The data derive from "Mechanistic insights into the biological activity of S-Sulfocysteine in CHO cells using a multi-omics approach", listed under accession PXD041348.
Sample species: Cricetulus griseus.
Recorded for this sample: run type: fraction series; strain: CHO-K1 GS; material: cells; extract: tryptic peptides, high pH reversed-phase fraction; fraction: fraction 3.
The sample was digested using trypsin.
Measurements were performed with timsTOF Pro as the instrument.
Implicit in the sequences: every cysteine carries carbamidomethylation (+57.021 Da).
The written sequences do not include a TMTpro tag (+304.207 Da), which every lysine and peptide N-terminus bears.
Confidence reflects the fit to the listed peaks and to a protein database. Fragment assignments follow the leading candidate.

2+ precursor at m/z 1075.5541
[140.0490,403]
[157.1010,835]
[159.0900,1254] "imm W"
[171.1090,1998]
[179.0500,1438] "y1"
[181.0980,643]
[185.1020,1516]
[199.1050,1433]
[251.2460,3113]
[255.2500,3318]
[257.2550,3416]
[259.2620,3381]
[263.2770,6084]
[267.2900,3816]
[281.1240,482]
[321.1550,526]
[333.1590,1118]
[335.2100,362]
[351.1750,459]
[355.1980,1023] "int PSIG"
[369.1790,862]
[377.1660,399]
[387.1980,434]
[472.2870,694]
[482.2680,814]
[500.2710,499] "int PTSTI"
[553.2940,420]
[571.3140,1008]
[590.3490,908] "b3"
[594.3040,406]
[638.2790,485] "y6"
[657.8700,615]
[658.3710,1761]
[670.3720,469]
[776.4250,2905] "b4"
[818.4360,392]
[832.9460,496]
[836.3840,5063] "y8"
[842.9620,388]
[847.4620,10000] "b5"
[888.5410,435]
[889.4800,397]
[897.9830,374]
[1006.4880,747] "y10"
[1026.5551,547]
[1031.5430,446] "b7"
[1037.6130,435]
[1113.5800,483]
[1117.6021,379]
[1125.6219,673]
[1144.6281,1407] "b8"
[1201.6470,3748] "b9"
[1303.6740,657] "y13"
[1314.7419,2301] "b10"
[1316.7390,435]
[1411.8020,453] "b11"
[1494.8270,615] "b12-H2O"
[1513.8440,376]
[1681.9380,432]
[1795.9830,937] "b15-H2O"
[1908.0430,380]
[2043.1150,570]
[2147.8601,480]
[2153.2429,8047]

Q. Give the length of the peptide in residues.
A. Its length is 18 residues.

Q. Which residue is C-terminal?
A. The residue is cysteine (C).

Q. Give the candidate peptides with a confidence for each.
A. DVAWAPSIGLPTSTIASC [0.99]

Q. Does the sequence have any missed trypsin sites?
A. No missed cleavages.

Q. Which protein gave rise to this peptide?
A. Protein SEC13 homolog (Sec13, G3GX44), residues 217 to 234.

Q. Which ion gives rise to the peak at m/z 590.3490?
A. For m/z 590.3490, the assignment is b3: the first 3 residues (DVA), charge 1+.

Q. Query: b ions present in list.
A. b3, b4, b5, b7, b8, b9, b10 and b11.